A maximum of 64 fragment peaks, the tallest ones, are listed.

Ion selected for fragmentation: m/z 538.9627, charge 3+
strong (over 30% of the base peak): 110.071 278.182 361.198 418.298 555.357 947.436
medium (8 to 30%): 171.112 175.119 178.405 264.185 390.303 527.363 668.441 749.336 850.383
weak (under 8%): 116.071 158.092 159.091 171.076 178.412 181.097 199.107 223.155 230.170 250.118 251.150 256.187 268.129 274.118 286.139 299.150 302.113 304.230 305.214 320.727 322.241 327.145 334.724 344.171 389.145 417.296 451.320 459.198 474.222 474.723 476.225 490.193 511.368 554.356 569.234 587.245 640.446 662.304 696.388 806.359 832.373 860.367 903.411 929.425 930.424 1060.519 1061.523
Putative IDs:
1. (tmtpro)-LHLPTSWDWR (confidence 0.99)
Modifications: a TMTpro tag on the N-terminus | Matched intensity: 88% | Cleavages seen: 9 of 9 | Protein match: Dipeptidyl peptidase 1 (CTSC, P53634) | Measured neutral mass: 1613.866 Da
Ions assigned: 418.30 [b1], 361.20 [y2], 555.36 [b2], 947.44 [y7], 110.07 [immonium H], 278.18 [b2++], 850.38 [y6], 527.36 [a2], 749.34 [y5], 390.30 [a1], 171.11 [int PT-CO], 175.12 [y1], 668.44 [b3], 305.21 [whole tag], 587.25 [int PTSWD], 640.45 [a3], 344.17 [y2-NH3], 268.13 [int PTS-H2O], 159.09 [immonium W], 930.42 [y7-H2O M+1], 929.43 [y7-H2O], 662.30 [y4], 476.23 [y3], 199.11 [int PT], 474.22 [y7++], 302.11 [int WD], 274.12 [int SW], 1061.52 [y8 M+1], 334.72 [b3++], 1060.52 [y8], 223.16 [int HL-CO], 389.15 [int SWD], 181.10 [int PT-H2O], 459.20 [y3-NH3], 158.09 [y1-NH3], 832.37 [y6-H2O], 251.15 [int HL], 286.14 [int PTS], 490.19 [int TSWD]

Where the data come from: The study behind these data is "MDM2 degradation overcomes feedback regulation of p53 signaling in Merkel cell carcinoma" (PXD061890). The biological source of the sample is Homo sapiens. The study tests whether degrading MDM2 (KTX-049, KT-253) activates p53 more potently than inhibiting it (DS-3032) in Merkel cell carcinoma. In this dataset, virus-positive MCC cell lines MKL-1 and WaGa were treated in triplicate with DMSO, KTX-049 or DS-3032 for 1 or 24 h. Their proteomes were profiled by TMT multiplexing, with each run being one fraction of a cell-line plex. Protease for the digest: trypsin. Note that the data were acquired on Orbitrap Fusion Lumos with HCD fragmentation.